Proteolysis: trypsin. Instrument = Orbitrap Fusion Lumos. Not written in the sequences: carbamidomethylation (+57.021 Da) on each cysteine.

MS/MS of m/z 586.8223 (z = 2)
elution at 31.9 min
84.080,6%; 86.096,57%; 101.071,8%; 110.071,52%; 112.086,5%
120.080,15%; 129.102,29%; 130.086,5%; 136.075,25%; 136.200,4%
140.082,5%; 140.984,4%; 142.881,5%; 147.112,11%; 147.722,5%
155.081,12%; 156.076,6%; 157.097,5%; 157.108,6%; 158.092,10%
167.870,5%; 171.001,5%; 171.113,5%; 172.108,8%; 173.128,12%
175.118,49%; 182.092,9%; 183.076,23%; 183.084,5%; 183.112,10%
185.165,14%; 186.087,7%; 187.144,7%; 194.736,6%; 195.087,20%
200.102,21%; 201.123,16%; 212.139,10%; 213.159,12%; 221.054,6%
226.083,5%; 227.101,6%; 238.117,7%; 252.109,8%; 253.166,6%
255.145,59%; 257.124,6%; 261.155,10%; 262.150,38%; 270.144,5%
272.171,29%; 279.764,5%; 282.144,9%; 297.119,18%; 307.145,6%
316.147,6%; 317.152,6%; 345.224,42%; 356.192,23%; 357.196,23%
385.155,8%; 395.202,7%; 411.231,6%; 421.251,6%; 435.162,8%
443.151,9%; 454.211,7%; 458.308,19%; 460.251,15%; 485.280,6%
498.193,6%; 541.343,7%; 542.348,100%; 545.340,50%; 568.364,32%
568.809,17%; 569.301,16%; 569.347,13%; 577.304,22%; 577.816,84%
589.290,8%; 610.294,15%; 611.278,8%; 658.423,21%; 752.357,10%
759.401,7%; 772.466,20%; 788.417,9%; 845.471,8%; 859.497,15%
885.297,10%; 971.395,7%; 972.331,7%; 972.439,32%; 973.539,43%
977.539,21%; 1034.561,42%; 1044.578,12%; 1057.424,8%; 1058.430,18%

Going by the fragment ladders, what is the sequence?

The precursor ion (m/z 586.8223, charge 2+) has a neutral mass of 1171.630 Da.

y series read C-terminus first; origin at water plus a proton (19.018):
y1 175.118: +156.100 = R
y3 345.224: +170.106 = tentatively A + V, or G + L/I, order unknown
y4 458.308: +113.084 = L/I
y5 545.340: +87.032 = S
y6 658.423: +113.083 = L/I
y7 772.466: +114.043 = N
y8 859.497: +87.031 = S
y9 973.539: +114.042 = N
y10 1044.578: +71.039 = A
Taking the last y ion from MH+ leaves 128.06 = Q

What the steps support is QANSNLSL[gap 170.106]R; they leave the rest open. Leu and Ile weigh the same, so both are written L.

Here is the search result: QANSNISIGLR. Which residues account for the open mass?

GL weighs 170.106, for the gap of 170.106.
Calculated mass 1171.631 Da; observed 1171.630 Da.

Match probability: 99%
Ion assignments: precursor-H2O(2+) 577.82, immonium L/I 86.10, y5 545.34, y1 175.12, y9 973.54, y3 345.22, b2-NH3 183.08, y6 658.42, b2 200.10, y7 772.47, y4 458.31, b3-NH3 297.12, b6-H2O 610.29, y8 859.50, y10 1044.58, y1-NH3 158.09, b2-H2O 182.09, b6-NH3 611.28, a2 172.11, a1 101.07, b5-NH3 498.19, y1-H2O 157.11, y8-H2O(2+) 421.25, immonium R-NH3 112.09